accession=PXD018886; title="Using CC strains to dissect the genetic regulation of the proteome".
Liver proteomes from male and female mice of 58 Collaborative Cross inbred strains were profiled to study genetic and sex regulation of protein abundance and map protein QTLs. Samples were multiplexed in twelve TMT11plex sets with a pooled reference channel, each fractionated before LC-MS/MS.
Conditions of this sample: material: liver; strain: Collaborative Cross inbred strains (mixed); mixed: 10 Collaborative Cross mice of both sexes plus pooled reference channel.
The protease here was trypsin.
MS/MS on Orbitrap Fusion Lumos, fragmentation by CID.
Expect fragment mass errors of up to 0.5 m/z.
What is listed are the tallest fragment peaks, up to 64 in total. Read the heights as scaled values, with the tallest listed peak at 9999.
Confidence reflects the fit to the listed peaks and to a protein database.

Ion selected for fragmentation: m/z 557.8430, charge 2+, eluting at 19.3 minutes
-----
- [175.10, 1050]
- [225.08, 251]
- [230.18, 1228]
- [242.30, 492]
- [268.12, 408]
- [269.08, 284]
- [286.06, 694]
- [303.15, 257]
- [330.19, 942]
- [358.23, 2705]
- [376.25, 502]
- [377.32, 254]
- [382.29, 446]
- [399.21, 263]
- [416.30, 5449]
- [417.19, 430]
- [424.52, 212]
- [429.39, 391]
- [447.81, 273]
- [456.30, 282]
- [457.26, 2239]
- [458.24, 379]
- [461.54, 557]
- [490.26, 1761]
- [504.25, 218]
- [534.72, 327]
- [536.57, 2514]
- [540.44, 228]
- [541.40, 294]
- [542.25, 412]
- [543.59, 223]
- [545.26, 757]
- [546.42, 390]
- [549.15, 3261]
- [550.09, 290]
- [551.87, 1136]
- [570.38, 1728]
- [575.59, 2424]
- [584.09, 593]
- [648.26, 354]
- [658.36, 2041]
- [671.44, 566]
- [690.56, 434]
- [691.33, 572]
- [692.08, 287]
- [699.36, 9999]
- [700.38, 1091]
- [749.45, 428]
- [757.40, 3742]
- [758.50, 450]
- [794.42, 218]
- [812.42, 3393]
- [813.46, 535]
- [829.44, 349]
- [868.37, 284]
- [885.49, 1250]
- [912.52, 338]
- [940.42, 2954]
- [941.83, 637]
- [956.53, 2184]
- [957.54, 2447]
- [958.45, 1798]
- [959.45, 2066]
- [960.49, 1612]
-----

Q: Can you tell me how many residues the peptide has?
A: 7 residues.

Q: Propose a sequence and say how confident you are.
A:
  (+229.16)-QVLEIQR (confidence 85%)
  (+229.16)-QVLELQR (confidence 15%)

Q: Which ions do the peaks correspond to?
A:
y(1) 175.10
y(2) 303.15
y(3) 416.30
y(4) 545.26
y(5) 658.36
y(6) 757.40
b(1) 358.23
b(2) 457.26
b(3) 570.38
b(4) 699.36
b(5) 812.42
b(6) 940.42
y(2)-NH3 286.06
y(3)-NH3 399.21
b(5)-H2O 794.42
a(1) 330.19
a(2) 429.39
a(4) 671.44
a(6) 912.52
prec-H2O^2 549.15
y(3) M+1 417.19
b(2) M+1 458.24
b(4) M+1 700.38
y(6) M+1 758.50
b(5) M+1 813.46

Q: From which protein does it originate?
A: Lipase maturation factor 1 (Lmf1, Q3U3R4), residues 342 to 348; it is shared, with other genes numbering 2.